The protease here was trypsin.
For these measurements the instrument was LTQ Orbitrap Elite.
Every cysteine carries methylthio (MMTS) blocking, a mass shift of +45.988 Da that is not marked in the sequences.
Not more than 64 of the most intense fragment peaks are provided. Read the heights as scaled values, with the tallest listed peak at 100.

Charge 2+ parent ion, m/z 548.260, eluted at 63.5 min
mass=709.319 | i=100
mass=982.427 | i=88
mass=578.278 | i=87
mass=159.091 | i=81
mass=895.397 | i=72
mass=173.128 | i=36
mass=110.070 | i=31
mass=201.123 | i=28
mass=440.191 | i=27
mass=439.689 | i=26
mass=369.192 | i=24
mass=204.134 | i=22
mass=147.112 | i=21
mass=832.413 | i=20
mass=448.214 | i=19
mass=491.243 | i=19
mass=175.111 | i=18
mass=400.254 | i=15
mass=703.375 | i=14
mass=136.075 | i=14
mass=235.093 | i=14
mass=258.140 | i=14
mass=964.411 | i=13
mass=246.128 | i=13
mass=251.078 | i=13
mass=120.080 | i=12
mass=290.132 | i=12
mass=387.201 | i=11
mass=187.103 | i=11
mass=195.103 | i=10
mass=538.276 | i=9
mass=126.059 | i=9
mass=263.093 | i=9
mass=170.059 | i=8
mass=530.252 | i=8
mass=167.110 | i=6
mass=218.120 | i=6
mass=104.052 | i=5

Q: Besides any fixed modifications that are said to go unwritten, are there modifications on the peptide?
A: No modifications to list.

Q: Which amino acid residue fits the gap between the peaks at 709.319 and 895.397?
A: Subtraction gives 186.078, which matches the residue mass of tryptophan (W) (186.079).

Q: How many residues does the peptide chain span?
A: 9 amino acid residues.

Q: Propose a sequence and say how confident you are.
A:
1) LSWMSSEQK - 99%

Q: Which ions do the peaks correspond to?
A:
104.052: immonium M
147.112: y1
159.091: immonium W
173.128: a2
201.123: b2
246.128: y4^2+
258.140: y2-17
369.192: b3-18
387.201: b3
439.689: y7-17^2+
440.191: y7-17^2+ 13C
491.243: y4
578.278: y5
709.319: y6
895.397: y7
964.411: y8-18
982.427: y8

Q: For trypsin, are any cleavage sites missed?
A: It has none.

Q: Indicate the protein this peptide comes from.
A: F-BAR domain-containing protein (HPBE_LOCUS9834, A0A3P7ZEG5), residues 284 to 292.